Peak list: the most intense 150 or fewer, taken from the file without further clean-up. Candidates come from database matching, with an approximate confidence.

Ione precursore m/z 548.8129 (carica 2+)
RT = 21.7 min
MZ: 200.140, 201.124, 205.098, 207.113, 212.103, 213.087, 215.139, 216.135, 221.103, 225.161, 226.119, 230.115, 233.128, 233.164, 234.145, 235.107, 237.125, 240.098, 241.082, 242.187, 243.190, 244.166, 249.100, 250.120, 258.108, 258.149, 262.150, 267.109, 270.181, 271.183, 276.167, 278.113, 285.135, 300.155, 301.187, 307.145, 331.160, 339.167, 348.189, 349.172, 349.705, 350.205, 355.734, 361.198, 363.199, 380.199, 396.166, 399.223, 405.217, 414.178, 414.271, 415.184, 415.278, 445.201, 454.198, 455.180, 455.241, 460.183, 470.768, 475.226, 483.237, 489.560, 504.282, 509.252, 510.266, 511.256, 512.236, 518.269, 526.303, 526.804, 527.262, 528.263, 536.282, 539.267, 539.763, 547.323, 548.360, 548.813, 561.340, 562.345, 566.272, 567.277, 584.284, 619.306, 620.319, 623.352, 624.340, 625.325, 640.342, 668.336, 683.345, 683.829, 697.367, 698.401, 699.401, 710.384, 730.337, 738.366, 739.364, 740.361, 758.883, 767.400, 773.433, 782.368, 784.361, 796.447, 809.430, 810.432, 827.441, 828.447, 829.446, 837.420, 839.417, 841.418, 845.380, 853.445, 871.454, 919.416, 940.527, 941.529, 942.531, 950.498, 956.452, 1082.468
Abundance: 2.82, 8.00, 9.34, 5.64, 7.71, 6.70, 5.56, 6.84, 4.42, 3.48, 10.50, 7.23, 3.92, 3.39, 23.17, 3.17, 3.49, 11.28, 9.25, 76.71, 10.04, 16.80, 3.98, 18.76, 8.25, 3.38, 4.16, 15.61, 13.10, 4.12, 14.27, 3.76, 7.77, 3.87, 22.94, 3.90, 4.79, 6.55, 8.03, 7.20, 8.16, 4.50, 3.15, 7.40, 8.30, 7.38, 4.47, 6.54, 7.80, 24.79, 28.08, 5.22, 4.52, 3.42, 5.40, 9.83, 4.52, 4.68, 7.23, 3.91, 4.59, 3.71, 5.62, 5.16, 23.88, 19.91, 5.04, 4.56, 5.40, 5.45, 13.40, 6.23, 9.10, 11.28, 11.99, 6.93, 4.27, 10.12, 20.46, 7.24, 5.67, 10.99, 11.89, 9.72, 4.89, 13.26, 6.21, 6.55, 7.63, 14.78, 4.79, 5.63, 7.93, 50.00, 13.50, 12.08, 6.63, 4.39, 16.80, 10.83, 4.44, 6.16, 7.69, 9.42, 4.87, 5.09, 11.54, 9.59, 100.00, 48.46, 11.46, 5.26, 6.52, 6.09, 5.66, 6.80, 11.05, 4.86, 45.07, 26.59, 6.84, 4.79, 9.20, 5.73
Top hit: (+57.02)-VIEHFLGPK (confidence 0.80)
Fragment ions:
242.187 a2
243.190 a2 M+1
244.166 y2
249.100 int. EH-H2O
267.109 int. EH
270.181 b2
271.183 b2 M+1
285.135 int. HF
301.187 y3
349.705 y6++
350.205 y6++ M+1
396.166 int. EHF-H2O
399.223 b3
405.217 y7-H2O++
414.178 int. EHF
414.271 y4
415.184 int. EHF M+1
415.278 y4 M+1
455.241 int. HFLG
470.768 y8++
518.269 b4-H2O
527.262 int. IEHF
528.263 int. IEHF M+1
536.282 b4
548.813 precursor++
561.340 y5
562.345 y5 M+1
683.345 b5
698.401 y6
699.401 y6 M+1
809.430 y7-H2O
810.432 y7-H2O M+1
827.441 y7
828.447 y7 M+1
829.446 y7 M+2
940.527 y8
941.529 y8 M+1
942.531 y8 M+2

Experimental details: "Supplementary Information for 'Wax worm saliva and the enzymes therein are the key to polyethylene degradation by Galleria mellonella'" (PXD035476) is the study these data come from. Sample: Galleria mellonella. Proteolysis was carried out with trypsin. Mass spectrometer used: Q Exactive HF.